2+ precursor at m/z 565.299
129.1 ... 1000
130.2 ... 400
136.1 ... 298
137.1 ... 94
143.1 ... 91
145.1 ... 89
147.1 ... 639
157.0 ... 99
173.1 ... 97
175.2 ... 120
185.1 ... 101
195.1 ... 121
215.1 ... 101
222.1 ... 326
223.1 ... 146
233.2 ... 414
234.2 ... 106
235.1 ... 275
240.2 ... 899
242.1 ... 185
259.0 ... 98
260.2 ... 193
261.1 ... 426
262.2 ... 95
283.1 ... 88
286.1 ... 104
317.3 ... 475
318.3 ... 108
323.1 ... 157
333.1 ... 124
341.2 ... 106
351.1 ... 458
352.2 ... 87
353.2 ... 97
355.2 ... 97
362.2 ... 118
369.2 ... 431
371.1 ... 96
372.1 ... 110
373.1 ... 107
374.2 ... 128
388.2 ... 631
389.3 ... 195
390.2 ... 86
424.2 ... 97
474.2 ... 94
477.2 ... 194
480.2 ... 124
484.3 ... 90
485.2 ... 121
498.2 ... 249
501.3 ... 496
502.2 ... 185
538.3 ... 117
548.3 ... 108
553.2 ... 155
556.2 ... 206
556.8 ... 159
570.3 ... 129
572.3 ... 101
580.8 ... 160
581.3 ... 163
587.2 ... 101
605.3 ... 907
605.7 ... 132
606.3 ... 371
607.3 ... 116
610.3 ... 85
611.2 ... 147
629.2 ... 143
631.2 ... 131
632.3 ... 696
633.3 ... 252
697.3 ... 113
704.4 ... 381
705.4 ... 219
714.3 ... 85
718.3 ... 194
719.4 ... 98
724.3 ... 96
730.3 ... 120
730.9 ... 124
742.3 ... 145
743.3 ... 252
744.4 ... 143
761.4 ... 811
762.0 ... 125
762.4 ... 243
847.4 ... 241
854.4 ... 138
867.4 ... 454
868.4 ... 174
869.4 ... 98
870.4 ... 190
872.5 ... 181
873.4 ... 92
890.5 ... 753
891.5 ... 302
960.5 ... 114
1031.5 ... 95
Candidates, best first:
1. [Gln->pyro-Glu]-QKEEMLAGIK: 99%
Explained intensity: 48% | Backbone bonds with an ion: 8 of 9 | From protein: Large ribosomal subunit protein uL10 (rplJ, Q119S8) | Position in protein: 7-16 | Protein's organism: Trichodesmium erythraeum | Precursor neutral mass: 1128.583 Da
Fragment matches:
m/z 147.1: y1
m/z 260.2: y2
m/z 317.3: y3
m/z 388.2: y4
m/z 501.3: y5
m/z 632.3: y6
m/z 761.4: y7
m/z 890.5: y8
m/z 240.2: b2
m/z 369.2: b3
m/z 498.2: b4
m/z 629.2: b5
m/z 742.3: b6
m/z 870.4: b8
m/z 129.1: y1-18
m/z 242.1: y2-18
m/z 484.3: y5-17
m/z 872.5: y8-18
m/z 222.1: b2-18
m/z 351.1: b3-18
m/z 480.2: b4-18
m/z 611.2: b5-18
m/z 724.3: b6-18
m/z 341.2: a3
m/z 556.2: parent-18^2
m/z 389.3: y4 13C
m/z 502.2: y5 13C
m/z 633.3: y6 13C
m/z 873.4: y8-18 13C
m/z 891.5: y8 13C

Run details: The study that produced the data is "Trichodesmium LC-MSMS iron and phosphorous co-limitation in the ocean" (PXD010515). Material from Trichodesmium erythraeum IMS101 was analysed. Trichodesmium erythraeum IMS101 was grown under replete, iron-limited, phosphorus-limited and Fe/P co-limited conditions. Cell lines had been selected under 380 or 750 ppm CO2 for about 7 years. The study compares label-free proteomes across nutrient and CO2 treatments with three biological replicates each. Recorded for this sample: strain: IMS101. Enzyme: trypsin. MS instrument: Orbitrap Fusion. Fragment masses are of low resolution, good to about 0.5 m/z.